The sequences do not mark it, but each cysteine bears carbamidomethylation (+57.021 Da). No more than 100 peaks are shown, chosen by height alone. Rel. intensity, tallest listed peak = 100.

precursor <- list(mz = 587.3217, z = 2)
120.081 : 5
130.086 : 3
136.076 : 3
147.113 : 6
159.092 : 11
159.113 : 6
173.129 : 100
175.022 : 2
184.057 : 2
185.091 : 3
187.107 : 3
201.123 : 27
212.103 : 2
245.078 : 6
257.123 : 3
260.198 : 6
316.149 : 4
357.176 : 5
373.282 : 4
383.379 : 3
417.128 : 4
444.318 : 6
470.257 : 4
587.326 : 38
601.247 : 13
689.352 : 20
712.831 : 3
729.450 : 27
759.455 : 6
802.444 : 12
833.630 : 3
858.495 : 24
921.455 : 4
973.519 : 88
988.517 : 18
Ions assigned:
130.09,y1-NH3
147.11,y1
173.13,a2
201.12,b2
245.08,internal DE
260.20,y2
316.15,b3
357.18,internal GDIA
373.28,y3
417.13,internal DEGD
444.32,y4
587.33,prec^2+
729.45,y7
858.50,y8
973.52,y9
Match: SLDEGDIALLK - near certain
PTMs: none
Formula: C51H88N12O19
Monoisotopic mass: 1172.6289 Da
Precursor error: -0.0 ppm
Matched intensity: 73%
Bond coverage: 7 of 10
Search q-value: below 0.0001
Neutral mass: 1172.629 Da
Stretches of unproven order: S1-L2, G5-I7

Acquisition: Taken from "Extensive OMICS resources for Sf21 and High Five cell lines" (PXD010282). Species listed for the study: Spodoptera frugiperda and Trichoplusia ni. Proteins were digested with trypsin. Multiply charged fragments may be listed at their singly charged m/z, since the data were charge-deconvoluted.